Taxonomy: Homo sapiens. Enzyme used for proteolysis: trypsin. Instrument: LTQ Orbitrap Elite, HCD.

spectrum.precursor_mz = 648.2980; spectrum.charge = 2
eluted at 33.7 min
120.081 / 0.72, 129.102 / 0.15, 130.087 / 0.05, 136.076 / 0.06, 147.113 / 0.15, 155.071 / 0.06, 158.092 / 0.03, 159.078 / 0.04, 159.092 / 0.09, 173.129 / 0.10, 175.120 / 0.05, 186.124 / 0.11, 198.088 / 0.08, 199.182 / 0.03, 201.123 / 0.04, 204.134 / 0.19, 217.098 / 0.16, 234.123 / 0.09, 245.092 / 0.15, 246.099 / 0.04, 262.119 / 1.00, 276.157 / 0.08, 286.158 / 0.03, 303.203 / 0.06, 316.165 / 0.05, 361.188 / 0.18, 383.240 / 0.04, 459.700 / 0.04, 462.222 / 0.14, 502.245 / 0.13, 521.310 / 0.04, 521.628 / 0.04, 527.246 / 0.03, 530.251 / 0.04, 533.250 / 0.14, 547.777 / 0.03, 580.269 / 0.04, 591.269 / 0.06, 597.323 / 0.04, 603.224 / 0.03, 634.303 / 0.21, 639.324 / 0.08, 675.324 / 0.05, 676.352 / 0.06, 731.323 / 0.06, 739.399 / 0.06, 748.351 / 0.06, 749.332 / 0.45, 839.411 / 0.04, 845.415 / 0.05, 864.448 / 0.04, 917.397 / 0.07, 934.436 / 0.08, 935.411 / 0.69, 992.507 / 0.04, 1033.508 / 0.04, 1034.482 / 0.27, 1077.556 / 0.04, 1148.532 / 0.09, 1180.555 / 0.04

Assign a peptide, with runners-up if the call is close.
FNVWDTAGQ[Deamidated]EK (confident, 98%)

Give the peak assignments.
120.081 -> imm(F) | 129.102 -> y1-H2O | 130.087 -> y1-NH3 | 147.113 -> y1 | 159.092 -> imm(W) | 234.123 -> a2 | 245.092 -> b2-NH3 | 262.119 -> b2 | 276.157 -> y2 | 286.158 -> int. VW | 361.188 -> b3 | 459.700 -> y8-NH3 2+ | 462.222 -> y4 | 634.303 -> y6 | 731.323 -> y7-H2O | 749.332 -> y7 | 917.397 -> y8-H2O | 935.411 -> y8 | 1034.482 -> y9 | 1148.532 -> y10

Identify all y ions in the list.
y1, y2, y4, y6, y7, y8, y9 and y10.

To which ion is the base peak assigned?
m/z 262.119 = b2; the first 2 residues (FN), charge 1+.

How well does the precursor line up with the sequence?
A theoretical m/z of 648.2988 puts the error at -1.2 ppm.